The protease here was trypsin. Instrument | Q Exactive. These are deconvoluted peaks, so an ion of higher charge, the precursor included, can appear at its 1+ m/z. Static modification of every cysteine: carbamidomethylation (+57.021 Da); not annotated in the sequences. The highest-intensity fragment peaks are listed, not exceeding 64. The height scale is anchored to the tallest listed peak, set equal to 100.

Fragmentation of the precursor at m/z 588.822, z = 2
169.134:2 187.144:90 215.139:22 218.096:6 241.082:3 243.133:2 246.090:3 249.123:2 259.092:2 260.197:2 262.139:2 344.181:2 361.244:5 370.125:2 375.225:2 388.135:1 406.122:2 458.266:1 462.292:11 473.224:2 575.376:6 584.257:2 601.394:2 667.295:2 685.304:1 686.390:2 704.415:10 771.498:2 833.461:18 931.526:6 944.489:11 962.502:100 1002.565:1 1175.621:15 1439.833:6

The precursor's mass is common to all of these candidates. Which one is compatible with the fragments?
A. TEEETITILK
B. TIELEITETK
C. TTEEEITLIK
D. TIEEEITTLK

The answer is D, TIEEEITTLK. Counting the matched b and y ions gives 1 for A, 4 for B, 1 for C and 10 for D.

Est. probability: 0.99
Ions assigned:
  187.14 a2
  215.14 b2
  241.08 internal EE-H2O
  243.13 internal IE
  259.09 internal EE
  260.20 y2
  344.18 b3
  361.24 y3
  370.13 internal EEE-H2O
  388.14 internal EEE
  462.29 y4
  473.22 b4
  575.38 y5
  584.26 b5-H2O
  704.42 y6
  833.46 y7
  944.49 y8-H2O
  962.50 y8